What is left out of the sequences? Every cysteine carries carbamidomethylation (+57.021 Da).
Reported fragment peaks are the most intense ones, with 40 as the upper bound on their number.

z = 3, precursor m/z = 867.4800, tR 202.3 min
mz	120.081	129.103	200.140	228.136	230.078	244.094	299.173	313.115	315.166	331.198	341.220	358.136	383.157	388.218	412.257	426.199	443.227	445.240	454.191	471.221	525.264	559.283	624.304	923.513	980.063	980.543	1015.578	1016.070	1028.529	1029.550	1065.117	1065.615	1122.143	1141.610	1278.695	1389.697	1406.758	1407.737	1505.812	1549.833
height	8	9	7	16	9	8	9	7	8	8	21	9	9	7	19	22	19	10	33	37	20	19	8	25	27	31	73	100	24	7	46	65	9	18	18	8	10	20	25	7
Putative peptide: GADNLVAINLIVQHIQDILNGGPSK selected as M+1 [0.85]; else something unlisted [0.15]
Modifications: none
Chemical formula: C114H191N33O36
Monoisotopic mass: 2598.4129 Da
From protein: Uridine-cytidine kinase 2 (UCK2, Q9BZX2)
Organism: Homo sapiens
Neutral mass: 2599.418 Da (M+1 peak)
Order not shown by the fragments: G1-D3, N9-I11, Q16-L19, P23-K25
Interpreted peaks:
129.103: y1-18
200.140: internal NL-28
228.136: internal NL
230.078: internal DN
244.094: b3
299.173: internal AIN
331.198: y3
341.220: internal INL
358.136: b4
388.218: y4
412.257: internal AINL
443.227: a5
445.240: y5
454.191: b5-17
471.221: b5
559.283: y6
624.304: b7-17
923.513: y17(2+)
980.063: y18(2+)
1015.578: y19(2+)
1028.529: y10
1065.117: y20(2+)
1065.615: y20(2+) 13C
1141.610: y11
1278.695: y12
1389.697: y13-17
1406.758: y13
1505.812: y14

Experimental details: Sample origin: Homo sapiens. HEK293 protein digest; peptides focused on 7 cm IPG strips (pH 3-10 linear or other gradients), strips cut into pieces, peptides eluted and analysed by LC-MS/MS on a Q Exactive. Sample conditions: run type: fraction series; strain: HEK293; material: cells; dose: 250 µg peptide; fraction: 01. The protease used was trypsin. Precursors were fragmented using HCD.